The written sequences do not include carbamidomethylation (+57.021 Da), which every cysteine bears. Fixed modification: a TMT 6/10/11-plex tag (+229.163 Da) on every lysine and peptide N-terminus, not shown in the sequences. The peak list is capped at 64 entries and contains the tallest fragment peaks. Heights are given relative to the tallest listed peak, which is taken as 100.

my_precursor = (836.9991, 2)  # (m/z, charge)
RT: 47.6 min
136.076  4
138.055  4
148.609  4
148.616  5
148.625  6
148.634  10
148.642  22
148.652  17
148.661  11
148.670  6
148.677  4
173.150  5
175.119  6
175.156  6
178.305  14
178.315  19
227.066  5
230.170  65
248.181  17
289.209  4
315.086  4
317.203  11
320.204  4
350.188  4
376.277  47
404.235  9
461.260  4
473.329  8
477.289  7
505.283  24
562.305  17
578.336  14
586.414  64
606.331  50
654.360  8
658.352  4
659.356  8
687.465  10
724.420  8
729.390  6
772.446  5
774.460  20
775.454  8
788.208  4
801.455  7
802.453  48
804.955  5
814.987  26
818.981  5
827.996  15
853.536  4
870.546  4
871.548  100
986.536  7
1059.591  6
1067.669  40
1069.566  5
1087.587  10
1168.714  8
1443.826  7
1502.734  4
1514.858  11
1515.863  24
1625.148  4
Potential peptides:
1. SSTTPVPSTPLK [very high]
Modifications: only the fixed ones | Formula: C69[13C]8H131N15[15N]2O23 | Precursor error: +1.4 ppm | Bond coverage: 8 of 11 | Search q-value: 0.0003 | Measured neutral mass: 1671.984 Da
Identified fragments:
ion	m/z
y1	376.28
y3	586.41
y4	687.47
y6	871.55
y8	1067.67
y9	1168.71
b1	317.20
b2	404.24
b3	505.28
b4	606.33
b6	802.45
b8	986.54
b9	1087.59
y6-H2O	853.54
b9-H2O	1069.57
a1	289.21
a3	477.29
a4	578.34
a6	774.46
a9	1059.59
parent-H2O++	828.00
cleaved tag	230.17

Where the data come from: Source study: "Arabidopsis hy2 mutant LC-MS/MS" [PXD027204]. The sample was obtained from Arabidopsis thaliana. Experimental condition: strain: Col-4; material: seedlings; genotype: wild type; medium: half-strength Murashige and Skoog, 1% sucrose, agar; fraction: 5. Protease used: trypsin. For these measurements the instrument was Orbitrap Fusion Lumos and fragmentation was done by HCD.